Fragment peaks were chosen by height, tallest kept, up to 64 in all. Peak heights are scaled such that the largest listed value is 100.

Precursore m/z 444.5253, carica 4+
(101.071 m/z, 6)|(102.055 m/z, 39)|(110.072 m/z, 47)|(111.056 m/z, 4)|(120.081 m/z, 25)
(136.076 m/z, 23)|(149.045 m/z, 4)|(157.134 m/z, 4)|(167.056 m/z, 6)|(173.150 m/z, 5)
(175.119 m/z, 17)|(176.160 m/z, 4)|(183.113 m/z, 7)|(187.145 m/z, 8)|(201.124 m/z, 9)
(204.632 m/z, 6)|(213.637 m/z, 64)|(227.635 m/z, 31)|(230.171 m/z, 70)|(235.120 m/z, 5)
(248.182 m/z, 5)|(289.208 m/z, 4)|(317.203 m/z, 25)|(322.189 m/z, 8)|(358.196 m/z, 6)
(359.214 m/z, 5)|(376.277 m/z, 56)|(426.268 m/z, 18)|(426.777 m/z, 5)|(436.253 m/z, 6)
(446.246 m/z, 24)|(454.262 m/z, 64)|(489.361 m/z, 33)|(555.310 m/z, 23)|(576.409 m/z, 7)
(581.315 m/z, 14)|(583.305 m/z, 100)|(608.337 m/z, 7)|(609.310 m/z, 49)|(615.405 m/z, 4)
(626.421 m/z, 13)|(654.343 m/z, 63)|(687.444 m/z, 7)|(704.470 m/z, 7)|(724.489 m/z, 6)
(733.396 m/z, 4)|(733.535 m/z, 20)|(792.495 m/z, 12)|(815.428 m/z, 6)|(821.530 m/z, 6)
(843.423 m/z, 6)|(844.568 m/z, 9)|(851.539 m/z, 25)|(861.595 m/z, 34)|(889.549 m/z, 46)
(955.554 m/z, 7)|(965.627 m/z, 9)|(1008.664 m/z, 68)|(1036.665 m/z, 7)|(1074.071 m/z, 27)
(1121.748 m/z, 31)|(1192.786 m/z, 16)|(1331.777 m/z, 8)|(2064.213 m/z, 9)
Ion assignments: b3 (583.305) | whole tag (230.171) | y4 (1008.664) | b2 (454.262) | b4 (654.343) | y1 (376.277) | immonium H (110.072) | immonium E (102.055) | y3 (861.595) | b2^2 (227.635) | y5 (1121.748) | immonium F (120.081) | b1 (317.203) | a3 (555.310) | y2 (733.535) | a2 (426.268) | y6 (1192.786) | y3-17 (844.568) | immonium Q (101.071) | b2-18 (436.253) | a1 (289.208)
Top hit: [TMT6plex]-SHEALFQK[TMT6plex]K[TMT6plex] 99%
PTMs: a TMT 6/10/11-plex tag on the N-terminus, a TMT 6/10/11-plex tag on K8 and a TMT 6/10/11-plex tag on K9; Theoretical neutral mass: 1774.0710 Da; Precursor mass error: +0.6 ppm; Share of listed intensity explained: 58%; Bond coverage: 8 of 8; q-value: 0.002; Protein match: Galectin-3-binding protein (LGALS3BP, Q08380); Location: 368-376; Termini: one end was not made by the enzyme

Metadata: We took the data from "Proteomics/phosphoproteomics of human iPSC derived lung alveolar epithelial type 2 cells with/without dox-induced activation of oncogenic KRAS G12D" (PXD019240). The analysed material came from Homo sapiens. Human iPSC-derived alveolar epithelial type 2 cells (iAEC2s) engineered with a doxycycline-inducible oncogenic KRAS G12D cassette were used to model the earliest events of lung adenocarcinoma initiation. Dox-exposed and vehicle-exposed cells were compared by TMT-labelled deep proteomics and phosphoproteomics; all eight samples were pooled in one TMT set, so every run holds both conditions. The sample: strain: iPSC line with NKX2-1 GFP and SFTPC tdTomato reporters; material: iPSC-derived alveolar epithelial type 2 cells; genotype: doxycycline-inducible KRAS G12D in AAVS1; extract: whole proteome; tmt mix: doxycycline vs vehicle. Proteolytic enzyme: trypsin. Spectrometer: Q Exactive HF-X. Charge deconvolution was applied to those fragments whose charge was readable.